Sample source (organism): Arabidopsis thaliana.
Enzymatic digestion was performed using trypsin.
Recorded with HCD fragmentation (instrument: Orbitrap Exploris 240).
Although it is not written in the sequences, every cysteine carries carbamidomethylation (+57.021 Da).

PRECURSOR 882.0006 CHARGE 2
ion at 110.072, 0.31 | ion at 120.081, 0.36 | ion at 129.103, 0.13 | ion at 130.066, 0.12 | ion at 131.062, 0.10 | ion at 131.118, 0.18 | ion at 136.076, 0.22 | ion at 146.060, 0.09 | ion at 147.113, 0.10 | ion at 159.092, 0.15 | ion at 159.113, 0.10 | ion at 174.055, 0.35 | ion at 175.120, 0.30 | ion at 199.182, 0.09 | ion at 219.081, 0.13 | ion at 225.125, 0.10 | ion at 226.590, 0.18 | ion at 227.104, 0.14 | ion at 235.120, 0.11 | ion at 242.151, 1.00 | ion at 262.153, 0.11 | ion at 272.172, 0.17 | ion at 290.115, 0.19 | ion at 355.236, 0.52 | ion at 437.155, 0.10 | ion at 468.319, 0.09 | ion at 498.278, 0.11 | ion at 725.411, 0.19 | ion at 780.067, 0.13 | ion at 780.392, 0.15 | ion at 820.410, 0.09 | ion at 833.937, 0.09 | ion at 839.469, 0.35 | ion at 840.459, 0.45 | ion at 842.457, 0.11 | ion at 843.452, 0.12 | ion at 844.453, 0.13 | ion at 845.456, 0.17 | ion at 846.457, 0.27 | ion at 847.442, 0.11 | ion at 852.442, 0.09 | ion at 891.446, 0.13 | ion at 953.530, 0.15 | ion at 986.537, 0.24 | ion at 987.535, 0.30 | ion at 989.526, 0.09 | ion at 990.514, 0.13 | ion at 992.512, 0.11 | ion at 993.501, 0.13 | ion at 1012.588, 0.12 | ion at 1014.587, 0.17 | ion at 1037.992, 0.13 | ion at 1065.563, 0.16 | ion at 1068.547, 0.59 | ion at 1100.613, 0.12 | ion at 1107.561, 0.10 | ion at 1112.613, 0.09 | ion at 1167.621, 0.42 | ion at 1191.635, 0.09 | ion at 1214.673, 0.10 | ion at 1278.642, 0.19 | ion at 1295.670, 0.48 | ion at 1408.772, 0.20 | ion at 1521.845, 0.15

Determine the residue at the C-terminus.
The residue is arginine (R).

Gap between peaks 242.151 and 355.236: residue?
Gap 113.085: leucine or isoleucine (L/I), residue mass 113.084.

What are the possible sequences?
LQLLQVDIDNLHVSR
Chance of being right: 99%

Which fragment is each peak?
H immonium 110.072, y_1 175.120, b_2-NH3 225.125, b_2 242.151, y_2 262.153, b_3 355.236, b_4 468.319, y_4 498.278, y_6 725.411, y_8 953.530, y_9 1068.547, y_10 1167.621, y_11-NH3 1278.642, y_11 1295.670, y_12 1408.772, y_13 1521.845

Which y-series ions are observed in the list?
y1, y2, y4, y6, y8, y9, y10, y11, y12 and y13.

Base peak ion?
The ion b_2 gives the peak at m/z 242.151; it corresponds to the first 2 residues (LQ), charge 1+.

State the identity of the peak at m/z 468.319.
Ion: b_4. m/z: 468.319. Corresponds to the first 4 residues (LQLL), charge 1+.

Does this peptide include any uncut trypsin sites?
No missed sites.